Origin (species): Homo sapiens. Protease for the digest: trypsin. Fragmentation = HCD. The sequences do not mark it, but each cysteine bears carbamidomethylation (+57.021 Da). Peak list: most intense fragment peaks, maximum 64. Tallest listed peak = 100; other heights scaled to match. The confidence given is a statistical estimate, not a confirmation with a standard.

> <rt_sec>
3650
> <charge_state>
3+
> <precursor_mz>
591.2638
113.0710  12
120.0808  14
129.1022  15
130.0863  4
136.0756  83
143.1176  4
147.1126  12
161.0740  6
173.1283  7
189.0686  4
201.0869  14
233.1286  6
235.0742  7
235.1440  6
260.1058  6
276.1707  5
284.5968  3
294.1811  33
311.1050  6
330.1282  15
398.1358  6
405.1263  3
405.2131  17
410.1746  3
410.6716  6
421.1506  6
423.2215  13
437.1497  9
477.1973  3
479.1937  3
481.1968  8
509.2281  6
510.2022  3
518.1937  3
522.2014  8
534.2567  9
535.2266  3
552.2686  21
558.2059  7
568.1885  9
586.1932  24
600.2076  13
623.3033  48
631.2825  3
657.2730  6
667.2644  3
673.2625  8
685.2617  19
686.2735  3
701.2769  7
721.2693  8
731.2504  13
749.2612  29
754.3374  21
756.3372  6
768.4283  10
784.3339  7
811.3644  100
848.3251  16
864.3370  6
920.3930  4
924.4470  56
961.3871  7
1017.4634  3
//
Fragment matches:
mz,ion
147.1126,y1
294.1811,y2
423.2215,y3
552.2686,y4
623.3033,y5
754.3374,y6
811.3644,y7
924.4470,y8
586.1932,b5
749.2612,b6
848.3251,b7
129.1022,y1-H2O
130.0863,y1-NH3
276.1707,y2-H2O
405.2131,y3-H2O
534.2567,y4-H2O
437.1497,b4-H2O
522.2014,b5-CH4SO
568.1885,b5-H2O
685.2617,b6-CH4SO
731.2504,b6-H2O
784.3339,b7-CH4SO
558.2059,a5
721.2693,a6
161.0740,internal GM-CO
189.0686,internal GM
201.0869,internal AE
235.0742,internal M[Oxidation]S
260.1058,internal GMA
330.1282,internal AEE
477.1973,internal AEEF
120.0808,imm(F)
136.0756,imm(Y)
Match: YGM[Oxidation]SMYVLGMAEEFK [toss-up]; alternatively YGMSM[Oxidation]YVLGMAEEFK [toss-up]
The peaks do not settle the modification site.
Neutral mass: 1770.770 Da